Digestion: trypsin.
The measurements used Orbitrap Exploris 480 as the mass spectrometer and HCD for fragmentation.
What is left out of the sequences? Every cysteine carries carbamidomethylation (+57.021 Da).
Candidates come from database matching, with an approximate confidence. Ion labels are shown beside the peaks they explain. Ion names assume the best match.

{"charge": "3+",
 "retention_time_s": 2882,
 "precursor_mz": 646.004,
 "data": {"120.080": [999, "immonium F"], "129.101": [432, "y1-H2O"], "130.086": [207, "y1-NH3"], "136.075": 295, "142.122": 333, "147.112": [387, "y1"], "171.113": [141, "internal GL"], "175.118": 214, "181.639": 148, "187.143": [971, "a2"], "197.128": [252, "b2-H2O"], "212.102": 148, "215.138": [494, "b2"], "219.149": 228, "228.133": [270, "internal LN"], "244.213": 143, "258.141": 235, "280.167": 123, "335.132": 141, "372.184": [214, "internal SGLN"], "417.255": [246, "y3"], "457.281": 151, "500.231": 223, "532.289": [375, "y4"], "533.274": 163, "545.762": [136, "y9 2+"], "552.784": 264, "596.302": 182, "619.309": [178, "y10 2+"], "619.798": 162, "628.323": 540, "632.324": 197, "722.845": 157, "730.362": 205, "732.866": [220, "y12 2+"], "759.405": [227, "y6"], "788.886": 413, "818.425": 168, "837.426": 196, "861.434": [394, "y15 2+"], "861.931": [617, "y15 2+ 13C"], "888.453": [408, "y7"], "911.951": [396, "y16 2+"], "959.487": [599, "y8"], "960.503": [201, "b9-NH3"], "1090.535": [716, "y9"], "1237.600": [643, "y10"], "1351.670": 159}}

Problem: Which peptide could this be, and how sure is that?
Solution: ITSGLNLFMAENIDNRK
Est. probability: 0.99

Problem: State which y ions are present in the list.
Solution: y1, y3, y4, y6, y7, y8, y9, y10, y12, y15 and y16.

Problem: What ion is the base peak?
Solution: m/z 120.080, ion immonium F, the immonium ion of phenylalanine.

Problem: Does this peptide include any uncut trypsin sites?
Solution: 1, located after R16.

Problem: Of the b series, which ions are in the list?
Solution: b2.